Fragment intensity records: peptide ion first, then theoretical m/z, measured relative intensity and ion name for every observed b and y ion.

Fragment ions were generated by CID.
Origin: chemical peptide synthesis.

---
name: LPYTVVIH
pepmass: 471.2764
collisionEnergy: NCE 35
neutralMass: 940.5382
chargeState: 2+
msms:
  - [156.08, 7, "y_1"]
  - [211.14, 8, "b_2"]
  - [269.16, 4, "y_2"]
  - [366.21, 12, "y_6 2+"]
  - [368.23, 4, "y_3"]
  - [374.21, 5, "b_3"]
  - [414.73, 100, "y_7 2+"]
  - [568.35, 12, "y_5"]
  - [574.32, 2, "b_5"]
  - [673.39, 4, "b_6"]
  - [731.41, 25, "y_6"]
  - [786.48, 4, "b_7"]
  - [828.46, 6, "y_7"]

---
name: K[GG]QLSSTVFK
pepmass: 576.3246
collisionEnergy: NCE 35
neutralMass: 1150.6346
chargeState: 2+
msms:
  - [294.18, 50, "y_2"]
  - [371.20, 31, "b_2"]
  - [391.23, 2, "y_7 2+"]
  - [393.25, 11, "y_3"]
  - [429.74, 3, "b_7 2+"]
  - [484.29, 40, "b_3"]
  - [494.30, 12, "y_4"]
  - [503.27, 7, "b_8 2+"]
  - [571.32, 2, "b_4"]
  - [581.33, 3, "y_5"]
  - [658.35, 5, "b_5"]
  - [668.36, 56, "y_6"]
  - [759.40, 8, "b_6"]
  - [781.45, 100, "y_7"]
  - [858.47, 53, "b_7"]
  - [909.50, 9, "y_8"]
  - [1005.54, 22, "b_8"]

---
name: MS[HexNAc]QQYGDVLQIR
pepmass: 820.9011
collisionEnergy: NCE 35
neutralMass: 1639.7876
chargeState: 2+
msms:
  - [288.20, 30, "y_2"]
  - [416.26, 61, "y_3"]
  - [422.16, 3, "b_2"]
  - [482.27, 2, "y_8 2+"]
  - [529.35, 66, "y_4"]
  - [550.22, 1, "b_3"]
  - [610.33, 44, "y_10 2+"]
  - [628.41, 24, "y_5"]
  - [678.28, 2, "b_4"]
  - [743.44, 18, "y_6"]
  - [755.38, 2, "y_11 2+"]
  - [800.46, 100, "y_7"]
  - [841.34, 1, "b_5"]
  - [963.53, 68, "y_8"]
  - [1013.39, 3, "b_7"]
  - [1091.58, 31, "y_9"]
  - [1219.64, 6, "y_10"]
  - [1353.60, 2, "b_10"]
  - [1466.68, 1, "b_11"]

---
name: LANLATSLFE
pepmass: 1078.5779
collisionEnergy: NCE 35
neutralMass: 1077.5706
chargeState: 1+
msms:
  - [408.21, 2, "y_3"]
  - [412.26, 2, "b_4"]
  - [483.29, 4, "b_5"]
  - [495.24, 1, "y_4"]
  - [584.34, 9, "b_6"]
  - [596.29, 6, "y_5"]
  - [667.33, 6, "y_6"]
  - [671.37, 10, "b_7"]
  - [780.41, 5, "y_7"]
  - [784.46, 49, "b_8"]
  - [894.46, 4, "y_8"]
  - [931.52, 100, "b_9"]
  - [965.49, 2, "y_9"]